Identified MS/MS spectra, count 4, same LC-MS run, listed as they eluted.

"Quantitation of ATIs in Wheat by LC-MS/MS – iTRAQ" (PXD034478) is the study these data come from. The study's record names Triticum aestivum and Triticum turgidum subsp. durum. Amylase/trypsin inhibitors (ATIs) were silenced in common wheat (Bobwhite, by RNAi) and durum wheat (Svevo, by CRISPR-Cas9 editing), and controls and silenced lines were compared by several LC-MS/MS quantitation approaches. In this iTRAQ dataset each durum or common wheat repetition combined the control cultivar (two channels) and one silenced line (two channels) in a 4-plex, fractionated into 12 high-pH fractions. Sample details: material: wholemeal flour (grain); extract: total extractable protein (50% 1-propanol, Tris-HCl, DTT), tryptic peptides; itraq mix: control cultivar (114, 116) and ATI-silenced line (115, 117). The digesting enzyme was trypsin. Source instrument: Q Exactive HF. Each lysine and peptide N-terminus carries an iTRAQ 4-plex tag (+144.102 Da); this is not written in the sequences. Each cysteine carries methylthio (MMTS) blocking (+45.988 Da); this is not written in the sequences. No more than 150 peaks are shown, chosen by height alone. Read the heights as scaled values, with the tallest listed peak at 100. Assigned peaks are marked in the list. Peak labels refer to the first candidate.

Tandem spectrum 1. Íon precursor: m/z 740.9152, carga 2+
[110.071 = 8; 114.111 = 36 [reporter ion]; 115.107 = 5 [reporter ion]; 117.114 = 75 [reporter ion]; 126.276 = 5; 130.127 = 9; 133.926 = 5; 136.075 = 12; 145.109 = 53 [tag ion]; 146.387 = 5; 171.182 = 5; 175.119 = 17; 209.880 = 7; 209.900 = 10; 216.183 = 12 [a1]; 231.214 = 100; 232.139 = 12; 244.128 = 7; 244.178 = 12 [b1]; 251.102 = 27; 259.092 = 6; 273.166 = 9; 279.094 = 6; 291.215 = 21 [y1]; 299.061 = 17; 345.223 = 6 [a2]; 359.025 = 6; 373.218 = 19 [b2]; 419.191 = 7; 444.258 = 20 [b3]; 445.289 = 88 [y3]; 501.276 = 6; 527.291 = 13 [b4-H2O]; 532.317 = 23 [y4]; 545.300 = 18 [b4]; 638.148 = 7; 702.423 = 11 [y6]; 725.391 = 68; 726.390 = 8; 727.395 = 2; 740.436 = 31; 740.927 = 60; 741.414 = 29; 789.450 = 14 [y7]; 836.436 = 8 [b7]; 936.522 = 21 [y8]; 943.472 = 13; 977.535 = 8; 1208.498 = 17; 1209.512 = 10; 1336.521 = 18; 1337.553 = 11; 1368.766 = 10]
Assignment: VEATFSGLSPGK, probability 0.99
Mass error: -1.2 ppm
Bonds covered: 10 of 11
Measured neutral mass: 1479.816 Da

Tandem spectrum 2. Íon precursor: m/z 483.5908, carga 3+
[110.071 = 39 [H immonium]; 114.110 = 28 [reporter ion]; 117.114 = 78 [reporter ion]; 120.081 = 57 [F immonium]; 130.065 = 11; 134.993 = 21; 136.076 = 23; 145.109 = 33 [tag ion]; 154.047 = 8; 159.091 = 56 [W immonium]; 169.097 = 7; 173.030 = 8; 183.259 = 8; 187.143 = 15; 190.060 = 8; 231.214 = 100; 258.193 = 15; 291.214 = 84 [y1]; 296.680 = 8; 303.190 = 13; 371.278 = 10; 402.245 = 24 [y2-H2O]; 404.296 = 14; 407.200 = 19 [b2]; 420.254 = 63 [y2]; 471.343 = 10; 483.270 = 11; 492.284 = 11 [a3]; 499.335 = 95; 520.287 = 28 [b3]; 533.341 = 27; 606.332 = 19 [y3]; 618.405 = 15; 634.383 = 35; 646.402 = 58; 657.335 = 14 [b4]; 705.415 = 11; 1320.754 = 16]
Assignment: DFLHWWEK, probability 0.99
Mass error: +0.9 ppm
Bonds covered: 6 of 7
Measured neutral mass: 1447.751 Da
Another precursor seems to contribute: LLQFPATLEK/3 at m/z 483.30, with b2 (371.278), b3 (499.335), y3 (533.341), y4 (634.383), b4 (646.402)

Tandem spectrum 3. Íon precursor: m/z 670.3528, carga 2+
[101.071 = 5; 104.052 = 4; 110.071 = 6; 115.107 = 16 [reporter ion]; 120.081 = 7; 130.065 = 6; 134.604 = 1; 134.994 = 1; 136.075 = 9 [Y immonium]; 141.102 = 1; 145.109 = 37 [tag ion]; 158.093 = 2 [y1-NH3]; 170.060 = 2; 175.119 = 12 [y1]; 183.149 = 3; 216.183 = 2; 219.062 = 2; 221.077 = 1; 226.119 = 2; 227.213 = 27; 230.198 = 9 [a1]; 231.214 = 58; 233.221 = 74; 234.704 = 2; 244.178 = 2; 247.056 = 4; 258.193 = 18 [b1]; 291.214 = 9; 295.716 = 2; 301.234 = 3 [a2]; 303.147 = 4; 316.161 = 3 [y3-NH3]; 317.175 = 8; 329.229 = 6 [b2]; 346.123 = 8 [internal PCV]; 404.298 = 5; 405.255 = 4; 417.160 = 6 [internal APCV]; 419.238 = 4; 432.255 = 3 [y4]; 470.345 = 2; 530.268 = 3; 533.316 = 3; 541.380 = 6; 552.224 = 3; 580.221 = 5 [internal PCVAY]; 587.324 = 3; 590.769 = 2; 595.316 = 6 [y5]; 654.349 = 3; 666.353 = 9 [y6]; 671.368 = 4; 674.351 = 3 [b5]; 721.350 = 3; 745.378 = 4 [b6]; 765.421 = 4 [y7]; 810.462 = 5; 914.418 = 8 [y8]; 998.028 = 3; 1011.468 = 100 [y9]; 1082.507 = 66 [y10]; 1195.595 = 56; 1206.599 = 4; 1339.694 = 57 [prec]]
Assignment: LAPCVAYVTGR, probability 0.99
Mass error: +0.0 ppm
Bonds covered: 8 of 10
Measured neutral mass: 1338.691 Da

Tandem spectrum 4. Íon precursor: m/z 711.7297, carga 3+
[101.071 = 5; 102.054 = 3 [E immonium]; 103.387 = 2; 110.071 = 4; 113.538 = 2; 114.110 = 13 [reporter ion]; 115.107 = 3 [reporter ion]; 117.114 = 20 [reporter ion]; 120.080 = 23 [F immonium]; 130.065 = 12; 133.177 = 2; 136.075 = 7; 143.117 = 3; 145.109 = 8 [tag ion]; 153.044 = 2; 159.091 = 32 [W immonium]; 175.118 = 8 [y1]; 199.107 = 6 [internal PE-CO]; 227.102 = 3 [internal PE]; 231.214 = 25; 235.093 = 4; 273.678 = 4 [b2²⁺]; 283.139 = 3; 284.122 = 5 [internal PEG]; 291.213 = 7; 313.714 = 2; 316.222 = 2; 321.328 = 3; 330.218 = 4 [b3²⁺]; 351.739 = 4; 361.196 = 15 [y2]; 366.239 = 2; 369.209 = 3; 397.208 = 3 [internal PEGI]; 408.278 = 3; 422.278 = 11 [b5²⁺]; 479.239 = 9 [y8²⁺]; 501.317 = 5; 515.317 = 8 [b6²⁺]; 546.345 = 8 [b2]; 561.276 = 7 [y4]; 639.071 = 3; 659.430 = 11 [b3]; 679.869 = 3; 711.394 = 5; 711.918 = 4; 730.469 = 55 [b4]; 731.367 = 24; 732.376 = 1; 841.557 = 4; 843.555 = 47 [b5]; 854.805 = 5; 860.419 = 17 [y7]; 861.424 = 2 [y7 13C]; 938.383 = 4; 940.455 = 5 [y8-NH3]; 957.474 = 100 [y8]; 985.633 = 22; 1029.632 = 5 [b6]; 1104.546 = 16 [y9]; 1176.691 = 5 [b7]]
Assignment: KEIALWFPEGIAEWR, probability 0.99
Mass error: +0.5 ppm
Bonds covered: 10 of 14
Measured neutral mass: 2132.167 Da